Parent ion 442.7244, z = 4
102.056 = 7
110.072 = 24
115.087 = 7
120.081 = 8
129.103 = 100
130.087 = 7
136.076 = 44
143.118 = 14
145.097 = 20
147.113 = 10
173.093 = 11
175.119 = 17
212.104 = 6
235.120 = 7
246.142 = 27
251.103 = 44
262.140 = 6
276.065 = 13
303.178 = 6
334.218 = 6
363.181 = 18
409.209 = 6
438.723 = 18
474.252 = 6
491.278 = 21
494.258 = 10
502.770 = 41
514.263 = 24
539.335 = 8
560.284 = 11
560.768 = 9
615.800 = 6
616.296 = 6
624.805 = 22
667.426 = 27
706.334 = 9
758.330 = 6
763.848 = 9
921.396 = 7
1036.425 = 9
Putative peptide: LKDYEDLREDMRGK
Confidence: 0.99
Runners-up: -
Modifications: none; Molecular formula: C74H122N22O26S; Calculated mass: 1766.8621 Da; Intensity explained: 55%; Backbone bonds with an ion: 7 of 13; Protein match: Laminin subunit gamma-1 (LAMC1, P11047); Residues: 1304-1317; Precursor neutral mass: 1766.868 Da; Residues the ladder does not order: L1-K2, L7-D10, M11-G13
Identified fragments: 147.11 y1+, 491.28 y4+, 246.14 y4++, 502.77 y8++, 560.28 y9++, 624.81 y10++, 706.33 y11++, 763.85 y12++, 129.10 y1-H2O+, 130.09 y1-NH3+, 474.25 y4-NH3+, 494.26 y8-NH3++, 615.80 y10-H2O++, 616.30 y10-NH3++, 514.26 int(EDLR), 102.06 immonium E, 136.08 immonium Y

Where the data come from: Organism of origin: Homo sapiens. Experimental condition: strain: normal human dermal fibroblasts (primary); material: cell culture supernatant (secreted proteins); treatment: untreated control; method: label-free DDA, Q Exactive. Proteins were digested with trypsin. The technique used to fragment the peptides was HCD.